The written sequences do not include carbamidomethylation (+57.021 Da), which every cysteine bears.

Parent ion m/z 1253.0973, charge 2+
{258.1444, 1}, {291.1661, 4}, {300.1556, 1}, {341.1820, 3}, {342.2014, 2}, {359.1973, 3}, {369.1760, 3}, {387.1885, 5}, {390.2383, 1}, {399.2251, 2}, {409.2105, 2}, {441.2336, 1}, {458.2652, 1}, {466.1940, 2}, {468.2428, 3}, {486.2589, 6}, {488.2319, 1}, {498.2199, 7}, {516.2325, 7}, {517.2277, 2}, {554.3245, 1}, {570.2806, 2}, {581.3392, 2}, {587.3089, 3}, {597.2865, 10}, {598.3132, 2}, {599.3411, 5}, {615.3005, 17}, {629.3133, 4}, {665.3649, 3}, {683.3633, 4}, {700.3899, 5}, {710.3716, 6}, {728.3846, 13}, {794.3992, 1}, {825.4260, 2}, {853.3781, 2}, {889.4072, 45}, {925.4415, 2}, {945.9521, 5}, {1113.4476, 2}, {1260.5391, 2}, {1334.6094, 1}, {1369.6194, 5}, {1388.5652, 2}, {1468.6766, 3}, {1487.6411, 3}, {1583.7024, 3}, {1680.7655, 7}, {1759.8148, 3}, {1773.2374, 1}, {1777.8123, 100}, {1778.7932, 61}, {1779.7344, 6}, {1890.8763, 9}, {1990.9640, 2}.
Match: ESGLEVLPPDVNQSDMEFGAVSGK - almost certain
PTMs: none | Calculated mass: 2504.1741 Da | Precursor error: +2.4 ppm | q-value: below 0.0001 | Taxon: Myxococcus xanthus | Residues the ladder does not order: E1-L4, N12-D15, F18-A20, S22-K24
What each peak is: 258.1444 int. SGL, 291.1661 y3, 300.1556 int. GLE, 342.2014 int. LEV, 369.1760 b4-H2O, 387.1885 b4, 390.2383 y4, 399.2251 int. GLEV, 409.2105 int. PPDV, 498.2199 b5-H2O, 516.2325 b5, 587.3089 a6, 597.2865 b6-H2O, 615.3005 b6, 665.3649 y7, 700.3899 a7, 710.3716 b7-H2O, 728.3846 b7, 794.3992 y8, 825.4260 b8, 889.4072 y17++, 925.4415 y9, 945.9521 y18++, 1369.6194 y13, 1468.6766 y14, 1583.7024 y15, 1680.7655 y16, 1759.8148 y17-H2O, 1777.8123 y17, 1890.8763 y18

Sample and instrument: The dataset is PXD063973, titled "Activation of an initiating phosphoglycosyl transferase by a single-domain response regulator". Derived from Myxococcus xanthus DK 1622. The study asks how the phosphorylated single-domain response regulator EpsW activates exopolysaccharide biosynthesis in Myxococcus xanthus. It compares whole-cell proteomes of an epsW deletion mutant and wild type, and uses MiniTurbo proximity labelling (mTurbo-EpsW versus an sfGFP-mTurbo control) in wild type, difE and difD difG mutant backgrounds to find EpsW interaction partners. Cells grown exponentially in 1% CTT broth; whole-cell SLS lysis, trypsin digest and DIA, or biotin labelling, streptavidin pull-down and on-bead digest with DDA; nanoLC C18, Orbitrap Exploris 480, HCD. Sample details: strain: DK1622 background; material: cells. The digestion used trypsin. The fragmentation method was HCD, and the measurements were made on Orbitrap Exploris 480.